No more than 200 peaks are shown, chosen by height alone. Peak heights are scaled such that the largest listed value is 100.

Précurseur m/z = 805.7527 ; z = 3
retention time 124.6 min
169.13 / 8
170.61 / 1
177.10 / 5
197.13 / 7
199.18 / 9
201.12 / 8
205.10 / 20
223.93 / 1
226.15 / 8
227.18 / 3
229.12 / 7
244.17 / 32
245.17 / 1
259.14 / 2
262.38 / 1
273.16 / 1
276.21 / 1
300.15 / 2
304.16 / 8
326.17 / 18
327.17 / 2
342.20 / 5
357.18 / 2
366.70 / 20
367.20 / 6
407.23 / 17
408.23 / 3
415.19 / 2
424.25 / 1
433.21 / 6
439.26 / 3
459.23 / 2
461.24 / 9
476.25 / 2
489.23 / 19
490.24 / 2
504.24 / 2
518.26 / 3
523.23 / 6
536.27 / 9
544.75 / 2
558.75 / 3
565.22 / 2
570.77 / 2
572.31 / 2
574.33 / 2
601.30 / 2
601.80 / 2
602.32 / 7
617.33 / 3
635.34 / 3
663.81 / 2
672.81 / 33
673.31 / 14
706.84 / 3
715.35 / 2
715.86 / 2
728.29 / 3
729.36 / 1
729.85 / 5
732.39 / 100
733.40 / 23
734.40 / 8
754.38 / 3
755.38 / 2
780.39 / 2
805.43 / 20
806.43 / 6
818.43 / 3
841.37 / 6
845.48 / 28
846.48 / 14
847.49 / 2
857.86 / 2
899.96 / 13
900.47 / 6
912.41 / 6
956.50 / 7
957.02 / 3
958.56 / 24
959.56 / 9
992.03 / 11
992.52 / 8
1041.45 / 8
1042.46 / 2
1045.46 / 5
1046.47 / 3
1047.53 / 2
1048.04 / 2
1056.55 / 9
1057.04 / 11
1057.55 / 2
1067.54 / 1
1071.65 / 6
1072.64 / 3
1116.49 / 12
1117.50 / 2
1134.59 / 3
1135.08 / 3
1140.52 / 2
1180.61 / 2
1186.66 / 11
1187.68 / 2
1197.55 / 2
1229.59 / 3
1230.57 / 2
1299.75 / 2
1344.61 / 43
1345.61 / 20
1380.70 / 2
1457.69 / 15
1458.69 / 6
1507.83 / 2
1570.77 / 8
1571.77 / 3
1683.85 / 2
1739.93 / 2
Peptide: FGVEALYQDALDILLPVEYPK plus a sodium ion in place of a proton (+21.982 Da), site not determined
Confidence: 90%
Protein match: Trigger factor (tig, P80698); Location: 58-78; Species: Bacillus subtilis
Peak annotations: 169.13 internal PV-CO; 177.10 a(2); 197.13 internal PV; 199.18 internal IL-CO; 201.12 internal VE-CO; 205.10 b(2); 226.15 y(2)-H2O; 227.18 internal IL; 229.12 internal VE; 244.17 y(2); 245.17 y(2) isotope; 300.15 internal VEA; 304.16 b(3); 326.17 internal PVE; 327.17 internal PVE isotope; 342.20 internal LDI; 357.18 internal GVEA; 366.70 y(6)^2+; 367.20 y(6)^2+ isotope; 407.23 y(3); 408.23 y(3) isotope; 415.19 b(4)-H2O; 433.21 b(4); 439.26 internal LPVE; 476.25 a(5); 489.23 internal PVEY; 490.24 internal PVEY isotope; 504.24 b(5); 518.26 y(4)-H2O; 536.27 y(4); 617.33 b(6); 635.34 y(5); 732.39 y(6); 733.40 y(6) isotope; 734.40 y(6) 2nd isotope; 780.39 b(7); 818.43 y(14)^2+; 845.48 y(7); 846.48 y(7) isotope; 847.49 y(7) 2nd isotope; 899.96 y(15)^2+; 956.50 y(16)^2+; 958.56 y(8); 959.56 y(8) isotope; 992.03 y(17)^2+; 992.52 y(17)^2+ isotope; 1045.46 b(9); 1046.47 b(9) isotope; 1047.53 y(18)-H2O^2+; 1048.04 y(18)-H2O^2+ isotope; 1056.55 y(18)^2+; 1071.65 y(9); 1116.49 b(10); 1117.50 b(10) isotope; 1134.59 y(20)^2+; 1135.08 y(20)^2+ isotope; 1186.66 y(10); 1187.68 y(10) isotope; 1229.59 b(11); 1299.75 y(11); 1344.61 b(12); 1345.61 b(12) isotope; 1457.69 b(13); 1458.69 b(13) isotope; 1570.77 b(14); 1571.77 b(14) isotope; 1683.85 b(15)

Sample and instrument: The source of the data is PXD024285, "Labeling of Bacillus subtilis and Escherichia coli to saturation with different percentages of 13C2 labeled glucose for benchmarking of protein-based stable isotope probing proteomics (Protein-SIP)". Species in the dataset: Escherichia coli and Bacillus subtilis subsp. subtilis 6051-HGW. Sample conditions: strain: ATCC 6051; material: cells; medium: Bacillus minimal medium with glucose; treatment: glucose-2-13C labeling; dose: 0% 13C2 glucose (natural abundance). Proteins were proteolysed with trypsin. Data were collected with HCD fragmentation on Q Exactive Plus.